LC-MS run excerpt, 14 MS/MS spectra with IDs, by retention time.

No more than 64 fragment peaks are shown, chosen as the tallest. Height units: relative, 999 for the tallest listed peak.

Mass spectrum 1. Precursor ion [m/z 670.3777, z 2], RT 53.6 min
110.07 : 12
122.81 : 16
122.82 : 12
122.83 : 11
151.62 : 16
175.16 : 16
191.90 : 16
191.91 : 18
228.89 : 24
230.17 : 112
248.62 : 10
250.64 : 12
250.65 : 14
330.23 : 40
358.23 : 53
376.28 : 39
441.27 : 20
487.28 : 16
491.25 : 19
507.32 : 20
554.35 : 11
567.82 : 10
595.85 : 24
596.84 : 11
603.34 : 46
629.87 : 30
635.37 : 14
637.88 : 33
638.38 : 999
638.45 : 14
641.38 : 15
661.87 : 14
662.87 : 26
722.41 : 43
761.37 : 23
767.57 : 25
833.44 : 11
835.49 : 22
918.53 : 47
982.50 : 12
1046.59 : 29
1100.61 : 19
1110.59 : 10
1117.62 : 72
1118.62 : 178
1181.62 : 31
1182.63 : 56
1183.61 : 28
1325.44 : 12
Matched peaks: 230.17 = intact tag, 330.23 = a1, 358.23 = b1, 376.28 = y1, 441.27 = b2-CH4SO, 507.32 = y2, 554.35 = b3-CH4SO, 635.37 = y3, 638.38 = parent-CH4SO++, 641.38 = b4-CH4SO, 661.87 = parent-NH3++, 722.41 = y4, 833.44 = b5, 835.49 = y5, 918.53 = y6-CH4SO
Top candidate: [TMT6plex]-QM[Oxidation]LSQMK[TMT6plex]
Probability: 90%
Chemical formula: C51[13C]8H104N12[15N]2O16S2; Backbone bonds with an ion: 6 of 6; Taxon: Lacticaseibacillus rhamnosus

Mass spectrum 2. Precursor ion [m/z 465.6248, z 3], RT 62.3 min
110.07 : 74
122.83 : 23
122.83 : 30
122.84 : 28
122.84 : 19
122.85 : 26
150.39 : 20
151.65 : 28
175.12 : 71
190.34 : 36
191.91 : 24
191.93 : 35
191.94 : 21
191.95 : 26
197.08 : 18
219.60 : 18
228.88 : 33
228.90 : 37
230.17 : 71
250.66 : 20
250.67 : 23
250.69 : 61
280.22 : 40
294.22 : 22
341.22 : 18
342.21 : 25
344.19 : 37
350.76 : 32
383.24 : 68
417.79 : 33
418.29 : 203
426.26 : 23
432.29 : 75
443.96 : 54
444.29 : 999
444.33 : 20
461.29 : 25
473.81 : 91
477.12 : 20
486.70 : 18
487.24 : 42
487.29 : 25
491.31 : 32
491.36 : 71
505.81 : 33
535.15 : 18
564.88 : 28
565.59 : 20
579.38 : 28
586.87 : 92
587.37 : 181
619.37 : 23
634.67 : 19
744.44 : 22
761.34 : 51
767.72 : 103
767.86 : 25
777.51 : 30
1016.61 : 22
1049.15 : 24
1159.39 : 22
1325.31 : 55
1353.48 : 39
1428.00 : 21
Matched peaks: 175.12 = y1, 230.17 = intact tag, 294.22 = b1++, 350.76 = b2++, 432.29 = b3++, 444.29 = parent-CH4SO+++, 505.81 = b4++, 744.44 = y6-CH4SO
Top candidate: [TMT6plex]-K[TMT6plex]LYM[Oxidation]PIR
Probability: 90%
Chemical formula: C59[13C]8H113N13[15N]2O14S; Backbone bonds with an ion: 5 of 6; Taxon: Lacticaseibacillus rhamnosus

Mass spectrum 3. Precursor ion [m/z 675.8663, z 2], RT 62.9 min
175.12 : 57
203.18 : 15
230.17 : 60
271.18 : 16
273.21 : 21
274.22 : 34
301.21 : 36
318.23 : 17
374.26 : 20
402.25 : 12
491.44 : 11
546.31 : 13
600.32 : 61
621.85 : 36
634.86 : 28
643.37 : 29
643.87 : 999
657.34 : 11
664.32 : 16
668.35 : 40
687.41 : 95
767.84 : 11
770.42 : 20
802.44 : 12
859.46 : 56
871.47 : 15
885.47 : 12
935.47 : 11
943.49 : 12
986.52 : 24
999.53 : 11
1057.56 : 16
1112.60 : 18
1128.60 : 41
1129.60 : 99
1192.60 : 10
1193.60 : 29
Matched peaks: 175.12 = y1, 230.17 = intact tag, 271.18 = y2-NH3, 273.21 = a1, 301.21 = b1, 374.26 = a2, 402.25 = b2, 600.32 = b4-CH4SO, 643.87 = parent-CH4SO++, 657.34 = b5-CH4SO, 664.32 = b4, 687.41 = y6, 770.42 = b6-CH4SO, 802.44 = y7, 871.47 = b7-CH4SO, 885.47 = y8-CH4SO, 935.47 = b7, 986.52 = y9-CH4SO, 999.53 = b8-CH4SO
Top candidate: [TMT6plex]-ATM[Oxidation]DGLTQLR
Probability: 90%
Chemical formula: C53[13C]4H100N15[15N]O19S; Backbone bonds with an ion: 6 of 9; Taxon: Lacticaseibacillus rhamnosus

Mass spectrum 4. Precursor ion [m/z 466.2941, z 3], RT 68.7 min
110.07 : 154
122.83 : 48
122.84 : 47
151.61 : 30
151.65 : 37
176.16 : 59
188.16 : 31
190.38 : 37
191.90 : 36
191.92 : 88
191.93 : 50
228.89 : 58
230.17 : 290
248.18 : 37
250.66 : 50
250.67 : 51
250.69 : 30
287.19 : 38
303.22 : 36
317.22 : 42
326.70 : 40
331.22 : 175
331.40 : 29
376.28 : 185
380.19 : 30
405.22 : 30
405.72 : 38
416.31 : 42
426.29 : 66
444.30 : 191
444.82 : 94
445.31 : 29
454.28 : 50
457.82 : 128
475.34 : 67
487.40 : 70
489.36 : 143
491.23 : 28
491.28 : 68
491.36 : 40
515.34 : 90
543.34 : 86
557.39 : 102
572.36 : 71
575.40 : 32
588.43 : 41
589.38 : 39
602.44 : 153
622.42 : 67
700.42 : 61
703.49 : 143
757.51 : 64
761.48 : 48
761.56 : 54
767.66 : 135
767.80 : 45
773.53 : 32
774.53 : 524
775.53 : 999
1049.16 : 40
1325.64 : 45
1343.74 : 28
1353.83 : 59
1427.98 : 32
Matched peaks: 110.07 = imm H, 230.17 = intact tag, 376.28 = y1, 405.22 = b5++, 475.34 = y2, 515.34 = a3, 543.34 = b3, 588.43 = y3
Top candidate: [TMT6plex]-AELHEIVK[TMT6plex]
Probability: 90%
Chemical formula: C58[13C]8H111N13[15N]2O17; Backbone bonds with an ion: 4 of 7

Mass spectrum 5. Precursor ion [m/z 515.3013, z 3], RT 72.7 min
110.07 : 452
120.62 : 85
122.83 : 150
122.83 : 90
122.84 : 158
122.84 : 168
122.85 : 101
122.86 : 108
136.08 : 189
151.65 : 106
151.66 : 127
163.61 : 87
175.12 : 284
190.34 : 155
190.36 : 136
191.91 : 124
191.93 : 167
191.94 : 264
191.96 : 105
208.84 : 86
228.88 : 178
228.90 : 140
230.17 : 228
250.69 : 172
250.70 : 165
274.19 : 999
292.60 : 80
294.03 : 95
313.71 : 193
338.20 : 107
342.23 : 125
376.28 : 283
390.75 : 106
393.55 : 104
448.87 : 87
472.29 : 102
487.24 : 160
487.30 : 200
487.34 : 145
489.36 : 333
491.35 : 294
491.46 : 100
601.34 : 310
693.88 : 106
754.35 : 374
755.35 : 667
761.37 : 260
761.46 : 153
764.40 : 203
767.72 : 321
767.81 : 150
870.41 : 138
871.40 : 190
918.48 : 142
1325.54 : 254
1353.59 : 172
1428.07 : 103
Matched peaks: 110.07 = imm H, 136.08 = imm Y, 230.17 = intact tag, 313.71 = y3++, 342.23 = y4++, 376.28 = y1, 390.75 = y5++, 472.29 = b2, 489.36 = y2, 601.34 = b3, 764.40 = b4, 918.48 = b6
Top candidate: [TMT6plex]-ELEYPGHIK[TMT6plex]
Probability: 99%
Chemical formula: C66[13C]8H116N14[15N]2O19; Backbone bonds with an ion: 7 of 8; Taxon: Lacticaseibacillus rhamnosus

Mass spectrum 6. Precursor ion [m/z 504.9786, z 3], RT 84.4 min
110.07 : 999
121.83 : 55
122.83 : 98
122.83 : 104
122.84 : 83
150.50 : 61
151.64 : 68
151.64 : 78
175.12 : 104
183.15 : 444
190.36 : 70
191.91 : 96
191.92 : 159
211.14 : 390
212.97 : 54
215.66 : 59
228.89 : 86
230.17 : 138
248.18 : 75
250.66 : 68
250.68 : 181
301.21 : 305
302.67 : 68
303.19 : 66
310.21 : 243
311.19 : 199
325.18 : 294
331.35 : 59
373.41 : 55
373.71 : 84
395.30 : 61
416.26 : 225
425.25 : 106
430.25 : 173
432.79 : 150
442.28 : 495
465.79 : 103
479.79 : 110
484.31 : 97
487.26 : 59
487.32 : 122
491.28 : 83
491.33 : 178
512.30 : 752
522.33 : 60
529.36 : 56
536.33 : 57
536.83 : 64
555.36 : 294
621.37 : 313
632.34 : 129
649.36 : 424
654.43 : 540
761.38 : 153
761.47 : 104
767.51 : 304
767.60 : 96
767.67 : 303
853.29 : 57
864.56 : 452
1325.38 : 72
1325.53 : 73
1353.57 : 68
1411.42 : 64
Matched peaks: 110.07 = imm H, 175.12 = y1, 183.15 = int PL-CO, 211.14 = int PL, 230.17 = intact tag, 301.21 = b1, 310.21 = int PLV, 325.18 = b4++, 373.71 = b5++, 425.25 = y4-NH3, 430.25 = b6++, 432.79 = y8++, 442.28 = y4, 479.79 = b7++, 484.31 = a3, 512.30 = b3, 536.33 = b8++, 536.83 = b8++ isotope, 555.36 = y5, 621.37 = a4, 632.34 = b4-NH3, 649.36 = b4, 654.43 = y6, 767.51 = y7, 864.56 = y8
Top candidate: [TMT6plex]-APNHPLVLPLGR
Probability: 99%
Chemical formula: C67[13C]4H118N19[15N]O16; Backbone bonds with an ion: 8 of 11

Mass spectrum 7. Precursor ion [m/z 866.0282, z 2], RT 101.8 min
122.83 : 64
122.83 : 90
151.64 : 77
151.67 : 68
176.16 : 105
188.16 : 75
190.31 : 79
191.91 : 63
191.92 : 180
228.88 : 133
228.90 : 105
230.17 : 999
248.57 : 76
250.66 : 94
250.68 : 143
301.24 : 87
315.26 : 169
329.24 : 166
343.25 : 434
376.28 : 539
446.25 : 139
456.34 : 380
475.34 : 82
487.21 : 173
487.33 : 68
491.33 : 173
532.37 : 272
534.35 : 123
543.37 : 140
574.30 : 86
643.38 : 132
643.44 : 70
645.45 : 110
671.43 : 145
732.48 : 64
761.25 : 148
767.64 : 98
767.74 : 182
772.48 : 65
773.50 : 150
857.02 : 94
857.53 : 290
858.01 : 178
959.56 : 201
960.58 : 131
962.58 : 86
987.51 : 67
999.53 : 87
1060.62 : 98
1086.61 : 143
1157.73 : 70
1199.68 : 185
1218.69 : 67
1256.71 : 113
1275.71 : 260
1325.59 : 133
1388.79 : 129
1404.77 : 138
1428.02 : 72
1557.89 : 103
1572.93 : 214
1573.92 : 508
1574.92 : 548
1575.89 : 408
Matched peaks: 230.17 = intact tag, 315.26 = a1, 343.25 = b1, 376.28 = y1, 456.34 = b2, 475.34 = y2, 532.37 = y3, 543.37 = b3, 643.44 = a4, 645.45 = y4, 671.43 = b4, 772.48 = b5, 773.50 = y5, 857.02 = parent-H2O++, 857.53 = parent-NH3++, 959.56 = y7, 1060.62 = y8, 1086.61 = b8, 1199.68 = b9, 1256.71 = b10, 1275.71 = y10, 1388.79 = y11
Top candidate: [TMT6plex]-LISQTGEQLGVK[TMT6plex]
Probability: 99%
Chemical formula: C71[13C]8H137N17[15N]2O23; Backbone bonds with an ion: 10 of 11; Taxon: Lacticaseibacillus rhamnosus
Likely interfering peptide: [TMT6plex]-VWQQESIVSAK[TMT6plex], charge 2, m/z 867.01; its peaks: 534.35 = y3, 643.38 = b3, 987.51 = b6, 1218.69 = y9, 1404.77 = y10

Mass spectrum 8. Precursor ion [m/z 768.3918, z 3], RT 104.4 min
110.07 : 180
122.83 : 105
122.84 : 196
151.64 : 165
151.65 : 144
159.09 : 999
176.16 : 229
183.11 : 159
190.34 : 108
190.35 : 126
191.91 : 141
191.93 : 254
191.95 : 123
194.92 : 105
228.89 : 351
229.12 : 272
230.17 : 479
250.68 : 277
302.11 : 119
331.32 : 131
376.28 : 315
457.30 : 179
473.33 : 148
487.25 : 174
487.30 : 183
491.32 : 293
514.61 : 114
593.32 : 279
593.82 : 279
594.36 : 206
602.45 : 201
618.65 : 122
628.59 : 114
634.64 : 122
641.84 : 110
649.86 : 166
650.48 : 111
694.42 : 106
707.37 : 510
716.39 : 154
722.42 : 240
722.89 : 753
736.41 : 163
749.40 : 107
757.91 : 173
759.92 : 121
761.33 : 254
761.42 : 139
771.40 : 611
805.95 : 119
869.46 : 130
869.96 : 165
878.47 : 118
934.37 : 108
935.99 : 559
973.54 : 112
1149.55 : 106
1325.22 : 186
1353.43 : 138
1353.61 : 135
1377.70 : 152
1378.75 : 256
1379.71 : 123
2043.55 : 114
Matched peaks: 110.07 = imm H, 159.09 = imm W, 229.12 = y2-H2O, 230.17 = intact tag, 457.30 = b2, 593.32 = b8++, 593.82 = b8++ isotope, 594.36 = b3, 649.86 = b9++, 694.42 = a4, 707.37 = b10++, 722.42 = b4, 771.40 = b11++, 869.46 = b13-H2O++, 869.96 = b13-NH3++, 878.47 = b13++, 935.99 = b14++
Top candidate: [TMT6plex]-QVHQPTHQIDQLTDWEV
Probability: 99%
Chemical formula: C99[13C]4H156N27[15N]O32; Backbone bonds with an ion: 9 of 16

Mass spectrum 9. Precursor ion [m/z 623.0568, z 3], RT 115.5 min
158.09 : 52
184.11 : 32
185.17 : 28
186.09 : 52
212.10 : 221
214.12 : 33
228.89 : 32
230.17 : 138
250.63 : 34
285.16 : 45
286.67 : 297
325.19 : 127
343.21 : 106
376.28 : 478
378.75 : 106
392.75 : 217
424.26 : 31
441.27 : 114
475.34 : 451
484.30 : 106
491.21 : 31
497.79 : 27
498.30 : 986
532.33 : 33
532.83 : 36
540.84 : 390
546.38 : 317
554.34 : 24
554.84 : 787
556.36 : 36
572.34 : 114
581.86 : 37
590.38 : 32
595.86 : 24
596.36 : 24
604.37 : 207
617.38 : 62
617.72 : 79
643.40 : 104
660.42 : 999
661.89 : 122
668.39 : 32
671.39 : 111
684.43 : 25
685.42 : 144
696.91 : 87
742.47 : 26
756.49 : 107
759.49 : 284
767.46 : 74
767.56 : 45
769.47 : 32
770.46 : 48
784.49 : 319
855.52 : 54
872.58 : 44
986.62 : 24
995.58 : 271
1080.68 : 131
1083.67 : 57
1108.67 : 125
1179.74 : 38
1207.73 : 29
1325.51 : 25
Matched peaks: 158.09 = int NA-CO, 184.11 = int PN-CO, 186.09 = int NA, 212.10 = int PN, 214.12 = int VN, 230.17 = intact tag, 285.16 = int VNA, 286.67 = b3++, 325.19 = int PNL, 343.21 = b4++, 376.28 = y1, 392.75 = b5++, 424.26 = int LVPN, 441.27 = b6++, 475.34 = y2, 498.30 = b7++, 546.38 = y3, 554.84 = b8++, 572.34 = b3, 595.86 = b9-NH3++, 596.36 = b9-NH3++ isotope, 604.37 = b9++, 617.38 = parent-NH3+++, 617.72 = parent-NH3+++ isotope, 643.40 = y4-NH3, 660.42 = y4, 668.39 = b4-NH3, 685.42 = b4, 696.91 = b11++, 742.47 = y5-NH3, 756.49 = a5, 759.49 = y5, 767.46 = b5-NH3, 784.49 = b5, 872.58 = y6, 986.62 = y7, 995.58 = b7, 1080.68 = a8, 1083.67 = y8, 1108.67 = b8, 1179.74 = a9, 1207.73 = b9
Top candidate: [TMT6plex]-RADLVPNLVNAVK[TMT6plex]
Probability: 99%
Chemical formula: C78[13C]8H149N21[15N]2O22; Backbone bonds with an ion: 10 of 12; Taxon: Lacticaseibacillus rhamnosus

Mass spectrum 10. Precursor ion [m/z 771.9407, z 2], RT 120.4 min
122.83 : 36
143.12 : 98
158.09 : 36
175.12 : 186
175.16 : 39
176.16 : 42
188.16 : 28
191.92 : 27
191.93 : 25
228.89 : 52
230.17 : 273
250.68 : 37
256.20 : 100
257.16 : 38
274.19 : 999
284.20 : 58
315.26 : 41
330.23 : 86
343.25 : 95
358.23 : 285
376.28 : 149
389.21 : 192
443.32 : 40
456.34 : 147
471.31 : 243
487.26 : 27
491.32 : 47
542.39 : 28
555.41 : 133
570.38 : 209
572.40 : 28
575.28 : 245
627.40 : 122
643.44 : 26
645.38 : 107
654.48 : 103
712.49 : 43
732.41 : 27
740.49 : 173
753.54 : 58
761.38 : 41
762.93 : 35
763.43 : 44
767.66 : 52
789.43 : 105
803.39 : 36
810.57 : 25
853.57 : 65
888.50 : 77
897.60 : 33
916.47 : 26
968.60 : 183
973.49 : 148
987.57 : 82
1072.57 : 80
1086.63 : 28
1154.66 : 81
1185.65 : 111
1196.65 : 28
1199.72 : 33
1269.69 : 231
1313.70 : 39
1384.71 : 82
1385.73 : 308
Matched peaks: 158.09 = y1-NH3, 175.12 = y1, 230.17 = intact tag, 257.16 = y2-NH3, 274.19 = y2, 284.20 = int GIL, 330.23 = a1, 358.23 = b1, 389.21 = y3, 443.32 = a2, 471.31 = b2, 487.26 = y9++, 542.39 = a3, 570.38 = b3, 575.28 = y5, 627.40 = b4, 712.49 = a5, 740.49 = b5, 762.93 = parent-H2O++, 763.43 = parent-NH3++, 803.39 = y7, 853.57 = b6, 916.47 = y8, 968.60 = b7, 973.49 = y9, 1072.57 = y10, 1154.66 = b9, 1185.65 = y11, 1269.69 = b10
Top candidate: [TMT6plex]-QLVGILDADDVR
Probability: 99%
Chemical formula: C64[13C]4H116N17[15N]O22; Backbone bonds with an ion: 10 of 11
Likely interfering peptide: [TMT6plex]-LLVVVGSPGDK[TMT6plex], charge 2, m/z 771.49; its peaks: 376.28 = y1, 456.34 = b2, 555.41 = b3, 645.38 = y4, 654.48 = b4, 732.41 = y5, 753.54 = b5, 789.43 = y6, 810.57 = b6, 888.50 = y7, 897.60 = b7, 987.57 = y8, 1199.72 = y10

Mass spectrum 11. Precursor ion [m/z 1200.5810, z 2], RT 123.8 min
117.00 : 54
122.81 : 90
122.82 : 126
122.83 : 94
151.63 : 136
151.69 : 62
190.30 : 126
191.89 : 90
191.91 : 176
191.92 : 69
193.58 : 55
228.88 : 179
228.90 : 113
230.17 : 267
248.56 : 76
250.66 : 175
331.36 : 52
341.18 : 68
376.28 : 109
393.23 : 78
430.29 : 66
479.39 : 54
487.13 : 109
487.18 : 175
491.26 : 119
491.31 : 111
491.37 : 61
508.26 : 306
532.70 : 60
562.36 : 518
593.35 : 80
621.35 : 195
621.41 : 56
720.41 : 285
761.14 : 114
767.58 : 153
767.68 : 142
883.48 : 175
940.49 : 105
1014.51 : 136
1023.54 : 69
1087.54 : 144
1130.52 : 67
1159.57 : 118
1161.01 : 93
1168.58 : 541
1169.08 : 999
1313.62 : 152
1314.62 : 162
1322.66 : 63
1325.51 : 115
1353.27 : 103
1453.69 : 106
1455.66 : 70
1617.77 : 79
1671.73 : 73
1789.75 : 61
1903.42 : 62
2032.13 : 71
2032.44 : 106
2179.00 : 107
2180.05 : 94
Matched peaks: 230.17 = intact tag, 376.28 = y1, 393.23 = b1, 508.26 = b2, 562.36 = y2, 593.35 = a3, 621.35 = b3, 720.41 = b4, 883.48 = b5, 940.49 = b6, 1014.51 = y6, 1023.54 = b7-CH4SO, 1087.54 = b7, 1168.58 = parent-CH4SO++, 1169.08 = parent-CH4SO++ isotope, 1313.62 = y9, 1314.62 = y9 isotope, 1455.66 = b11-H2O
Top candidate: [TMT6plex]-YDIVYGM[Oxidation]PSDSYSDWK[TMT6plex]
Probability: 99%
Chemical formula: C104[13C]8H160N20[15N]2O34S; Backbone bonds with an ion: 10 of 15

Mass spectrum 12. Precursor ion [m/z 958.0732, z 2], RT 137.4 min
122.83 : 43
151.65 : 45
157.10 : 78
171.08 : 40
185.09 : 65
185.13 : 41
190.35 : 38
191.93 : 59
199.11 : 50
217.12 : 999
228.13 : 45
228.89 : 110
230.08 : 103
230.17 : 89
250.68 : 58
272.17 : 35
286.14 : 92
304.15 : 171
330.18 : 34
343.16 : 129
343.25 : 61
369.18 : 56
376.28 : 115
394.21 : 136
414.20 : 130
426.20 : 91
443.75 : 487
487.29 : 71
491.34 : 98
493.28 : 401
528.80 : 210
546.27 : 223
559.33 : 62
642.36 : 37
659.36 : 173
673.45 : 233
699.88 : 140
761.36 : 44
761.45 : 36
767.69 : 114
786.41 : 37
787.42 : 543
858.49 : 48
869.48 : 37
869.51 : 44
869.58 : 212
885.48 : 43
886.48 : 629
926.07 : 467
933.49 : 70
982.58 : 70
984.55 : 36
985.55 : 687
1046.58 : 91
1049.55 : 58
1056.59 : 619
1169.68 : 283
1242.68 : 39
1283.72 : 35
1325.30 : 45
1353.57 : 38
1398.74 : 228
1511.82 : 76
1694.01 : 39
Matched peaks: 230.17 = intact tag, 343.25 = b1, 376.28 = y1, 559.33 = b3, 642.36 = b4-CH4SO, 673.45 = y4, 926.07 = parent-CH4SO++, 933.49 = b6, 982.58 = b7-CH4SO, 1046.58 = b7
Top candidate: [TMT6plex]-ISEM[Oxidation]LNIPVPSIK[TMT6plex]
Probability: 90%
Chemical formula: C81[13C]8H153N17[15N]2O24S; Backbone bonds with an ion: 6 of 12

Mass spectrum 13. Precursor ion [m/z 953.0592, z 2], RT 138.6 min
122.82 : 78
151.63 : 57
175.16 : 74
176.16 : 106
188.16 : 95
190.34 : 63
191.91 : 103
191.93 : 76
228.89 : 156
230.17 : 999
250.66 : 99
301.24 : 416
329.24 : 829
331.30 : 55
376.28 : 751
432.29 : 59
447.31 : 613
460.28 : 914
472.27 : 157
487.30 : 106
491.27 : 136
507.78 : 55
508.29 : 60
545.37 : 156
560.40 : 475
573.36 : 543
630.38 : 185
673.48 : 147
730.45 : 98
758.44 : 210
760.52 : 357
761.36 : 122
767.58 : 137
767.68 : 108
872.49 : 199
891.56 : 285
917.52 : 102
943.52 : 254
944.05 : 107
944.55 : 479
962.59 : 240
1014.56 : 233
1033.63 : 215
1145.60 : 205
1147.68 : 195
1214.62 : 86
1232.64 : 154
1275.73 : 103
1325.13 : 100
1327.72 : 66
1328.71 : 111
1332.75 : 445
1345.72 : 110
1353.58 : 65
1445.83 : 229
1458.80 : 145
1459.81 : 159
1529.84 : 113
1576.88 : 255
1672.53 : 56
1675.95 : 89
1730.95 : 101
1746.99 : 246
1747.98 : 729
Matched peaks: 230.17 = intact tag, 301.24 = a1, 329.24 = b1, 376.28 = y1, 432.29 = a2, 447.31 = y2, 460.28 = b2, 545.37 = a3, 560.40 = y3, 573.36 = b3, 630.38 = b4, 673.48 = y4, 730.45 = a5, 758.44 = b5, 760.52 = y5, 872.49 = b6, 891.56 = y6, 943.52 = b7, 944.05 = parent-H2O++, 944.55 = parent-NH3++, 962.59 = y7, 1014.56 = b8, 1033.63 = y8, 1145.60 = b9, 1147.68 = y9, 1214.62 = b10-H2O, 1232.64 = b10, 1275.73 = y10, 1327.72 = b11-H2O, 1332.75 = y11, 1345.72 = b11, 1445.83 = y12, 1458.80 = b12, 1459.81 = b12 isotope, 1529.84 = b13, 1576.88 = y13
Top candidate: [TMT6plex]-VMIGQNAAMSILAK[TMT6plex]
Probability: 99%
Chemical formula: C78[13C]8H151N19[15N]2O22S2; Backbone bonds with an ion: 13 of 13; Taxon: Lacticaseibacillus rhamnosus

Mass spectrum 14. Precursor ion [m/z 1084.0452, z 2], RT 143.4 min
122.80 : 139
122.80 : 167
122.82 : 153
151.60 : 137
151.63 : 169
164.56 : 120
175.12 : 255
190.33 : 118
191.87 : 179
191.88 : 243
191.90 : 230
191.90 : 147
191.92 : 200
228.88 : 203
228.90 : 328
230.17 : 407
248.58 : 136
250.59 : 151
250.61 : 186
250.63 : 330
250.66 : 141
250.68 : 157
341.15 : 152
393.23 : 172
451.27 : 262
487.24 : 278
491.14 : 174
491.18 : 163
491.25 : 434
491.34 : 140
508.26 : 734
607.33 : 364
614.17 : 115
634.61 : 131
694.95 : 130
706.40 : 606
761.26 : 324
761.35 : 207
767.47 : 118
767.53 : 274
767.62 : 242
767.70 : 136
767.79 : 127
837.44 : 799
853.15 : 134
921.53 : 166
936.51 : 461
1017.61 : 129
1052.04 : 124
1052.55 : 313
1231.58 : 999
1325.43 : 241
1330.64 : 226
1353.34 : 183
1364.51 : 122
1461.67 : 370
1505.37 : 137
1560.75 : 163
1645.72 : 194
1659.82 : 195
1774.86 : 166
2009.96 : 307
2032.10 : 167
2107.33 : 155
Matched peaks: 175.12 = y1, 230.17 = intact tag, 393.23 = b1, 451.27 = y3, 508.26 = b2, 607.33 = b3, 706.40 = b4, 837.44 = b5, 936.51 = b6, 1231.58 = y11, 1330.64 = y12, 1461.67 = y13, 1560.75 = y14, 1659.82 = y15, 1774.86 = y16
Top candidate: [TMT6plex]-YDVVMVPGGFSYGDYLR
Probability: 99%
Chemical formula: C98[13C]4H148N21[15N]O28S; Backbone bonds with an ion: 8 of 16; Taxon: Lacticaseibacillus rhamnosus

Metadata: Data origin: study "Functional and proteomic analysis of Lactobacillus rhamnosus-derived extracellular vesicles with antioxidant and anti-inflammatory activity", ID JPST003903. Species: Lacticaseibacillus rhamnosus. The study compares the proteomes of naturally secreted extracellular vesicles (EVs) and artificially generated cell-derived vesicles (CDVs) from a water kefir isolate of Lactobacillus rhamnosus. The vesicle types were also compared in antioxidant and anti-inflammatory cell assays. Six samples were TMT 6-plex labelled and pooled into one LC-MS/MS run. The peptides result from digestion with trypsin. Fragmentation method: HCD.